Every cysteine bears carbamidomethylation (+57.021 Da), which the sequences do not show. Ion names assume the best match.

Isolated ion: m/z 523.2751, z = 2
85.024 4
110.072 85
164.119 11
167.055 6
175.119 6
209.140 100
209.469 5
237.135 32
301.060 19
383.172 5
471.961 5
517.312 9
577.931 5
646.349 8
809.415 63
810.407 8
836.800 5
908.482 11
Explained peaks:
175.119  y1
517.312  y5
646.349  y6
809.415  y7
908.482  y8
237.135  b2
209.140  a2
110.072  imm H
Leading candidate: HVYELAASR (99%)
Modifications: none | Calculated mass: 1044.5352 Da | Share of listed intensity explained: 81% | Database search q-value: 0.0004 | From protein: Carnitine O-acetyltransferase, mitochondrial (SMACR_01845, A0A8S9A5W8) | Taxon: Sordaria macrospora | Measured neutral mass: 1044.536 Da | Order not fixed by the main ion series: L5-S8

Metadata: The sample was prepared from Sordaria macrospora. Sample conditions: genotype: wild type; medium: SWG medium. Digestion was done with trypsin. Setup: Q Exactive HF, HCD.